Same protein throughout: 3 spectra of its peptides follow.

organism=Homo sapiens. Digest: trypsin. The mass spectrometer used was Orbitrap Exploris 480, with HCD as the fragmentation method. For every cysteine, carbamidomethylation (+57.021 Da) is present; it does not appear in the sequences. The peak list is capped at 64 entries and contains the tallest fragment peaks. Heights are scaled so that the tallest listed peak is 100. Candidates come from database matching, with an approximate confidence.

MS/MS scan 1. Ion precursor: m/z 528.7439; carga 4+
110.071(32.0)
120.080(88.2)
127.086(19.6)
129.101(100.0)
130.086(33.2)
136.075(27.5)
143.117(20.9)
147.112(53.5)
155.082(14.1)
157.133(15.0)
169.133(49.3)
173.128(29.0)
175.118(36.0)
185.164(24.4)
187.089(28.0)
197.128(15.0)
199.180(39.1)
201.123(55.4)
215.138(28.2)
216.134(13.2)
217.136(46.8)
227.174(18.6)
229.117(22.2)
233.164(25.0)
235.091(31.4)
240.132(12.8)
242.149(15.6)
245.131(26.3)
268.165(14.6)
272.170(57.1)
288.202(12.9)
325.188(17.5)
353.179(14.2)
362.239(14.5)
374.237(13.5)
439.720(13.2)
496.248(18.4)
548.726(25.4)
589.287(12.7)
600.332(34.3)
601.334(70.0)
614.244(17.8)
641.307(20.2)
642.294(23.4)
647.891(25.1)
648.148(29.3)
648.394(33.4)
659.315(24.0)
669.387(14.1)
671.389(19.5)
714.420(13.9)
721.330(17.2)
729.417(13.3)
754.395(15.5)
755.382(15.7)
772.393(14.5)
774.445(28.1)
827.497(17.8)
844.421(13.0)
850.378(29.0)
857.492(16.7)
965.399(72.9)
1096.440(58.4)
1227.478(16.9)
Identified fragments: y1 at 147.112, y3 at 362.239, y6 at 721.330, y7 at 850.378, y8 at 965.399, y9 at 1096.440, y9^2 at 548.726, y10 at 1227.478, y10^2 at 614.244, b6 at 659.315, b7 at 772.393, y1-18 at 129.101, y1-17 at 130.086, b2-17 at 240.132, b2-18^2 at 120.080, b6-18 at 641.307, b6-17 at 642.294, b7-18 at 754.395
Interpretation: QKAEMALLMMDEDEDSKK (0.99)

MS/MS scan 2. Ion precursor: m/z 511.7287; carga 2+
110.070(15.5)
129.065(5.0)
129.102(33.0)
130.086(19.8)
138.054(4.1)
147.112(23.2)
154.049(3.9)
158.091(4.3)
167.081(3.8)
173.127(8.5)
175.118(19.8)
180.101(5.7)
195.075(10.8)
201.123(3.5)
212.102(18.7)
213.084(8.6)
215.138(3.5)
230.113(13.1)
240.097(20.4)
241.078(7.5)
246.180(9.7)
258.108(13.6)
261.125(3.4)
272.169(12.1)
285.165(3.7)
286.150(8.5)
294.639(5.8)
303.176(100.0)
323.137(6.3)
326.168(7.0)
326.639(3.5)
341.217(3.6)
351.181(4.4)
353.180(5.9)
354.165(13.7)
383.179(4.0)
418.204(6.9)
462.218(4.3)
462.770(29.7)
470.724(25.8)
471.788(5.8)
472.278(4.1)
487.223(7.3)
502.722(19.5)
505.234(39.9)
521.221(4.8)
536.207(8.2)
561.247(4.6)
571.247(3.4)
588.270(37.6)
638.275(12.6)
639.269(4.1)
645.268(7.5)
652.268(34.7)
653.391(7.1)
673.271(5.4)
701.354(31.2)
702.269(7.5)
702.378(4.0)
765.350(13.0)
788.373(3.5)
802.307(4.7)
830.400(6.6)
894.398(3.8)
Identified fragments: y1 at 175.118, y2 at 303.176, y3 at 418.204, y4 at 505.234, y5 at 652.268, y5^2 at 326.639, y6 at 765.350, y6^2 at 383.179, y7 at 894.398, b2 at 258.108, y1-17 at 158.091, y2-18 at 285.165, y2-17 at 286.150, y4-18 at 487.223, y5-64 at 588.270, y5-64^2 at 294.639, y6-64 at 701.354, y6-64^2 at 351.181, y7-64 at 830.400, b2-18 at 240.097, b2-17 at 241.078, b3-18 at 353.180, b3-17 at 354.165, b6-18 at 702.269, a2 at 230.113, p-18^2 at 502.722, internal IM(+15.99) at 261.125
Interpretation: QEIM(+15.99)SDQR (0.99)

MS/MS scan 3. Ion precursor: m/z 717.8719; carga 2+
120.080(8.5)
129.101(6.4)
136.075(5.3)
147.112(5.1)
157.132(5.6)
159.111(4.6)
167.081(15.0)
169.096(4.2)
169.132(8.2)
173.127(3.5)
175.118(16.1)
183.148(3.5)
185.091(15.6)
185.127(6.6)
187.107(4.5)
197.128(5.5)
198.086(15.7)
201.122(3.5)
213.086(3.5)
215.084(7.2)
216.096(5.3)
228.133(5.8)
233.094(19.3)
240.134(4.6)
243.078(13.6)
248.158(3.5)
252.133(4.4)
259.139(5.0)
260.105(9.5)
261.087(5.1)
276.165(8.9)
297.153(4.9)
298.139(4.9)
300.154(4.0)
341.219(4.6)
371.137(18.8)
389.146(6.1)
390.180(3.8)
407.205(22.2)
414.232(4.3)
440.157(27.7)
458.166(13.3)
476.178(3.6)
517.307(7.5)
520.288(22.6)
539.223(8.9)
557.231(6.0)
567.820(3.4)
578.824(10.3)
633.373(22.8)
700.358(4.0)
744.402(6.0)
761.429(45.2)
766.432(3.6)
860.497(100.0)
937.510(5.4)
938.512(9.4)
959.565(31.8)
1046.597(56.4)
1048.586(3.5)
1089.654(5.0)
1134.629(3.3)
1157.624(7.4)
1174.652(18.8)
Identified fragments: y1 at 175.118, y2 at 276.165, y3 at 407.205, y4 at 520.288, y5 at 633.373, y6 at 761.429, y7 at 860.497, y8 at 959.565, y9 at 1046.597, y10 at 1174.652, b2 at 261.087, b3 at 389.146, b4 at 476.178, y2-17 at 259.139, y3-17 at 390.180, y6-17 at 744.402, y10-17 at 1157.624, y10-18^2 at 578.824, b2-18 at 243.078, b3-18 at 371.137, b4-18 at 458.166, b5-18 at 557.231, a2 at 233.094, internal SV-28 at 159.111, internal SV-18 at 169.096, internal SV at 187.107, internal QS-18 at 198.086, internal QS at 216.096, internal VQ at 228.133, internal MQ at 260.105, internal VQL at 341.219, internal QSVV at 414.232
Interpretation: EMQSVVQLIMTR (0.99)

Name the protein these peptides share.
ESF1 homolog (ESF1, Q9H501).

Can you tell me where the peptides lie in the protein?
QEIMSDQR (5-12), EMQSVVQLIMTR (209-220), QKAEMALLMMDEDEDSKK (704-721).

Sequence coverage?
4% (38 of 851 residues).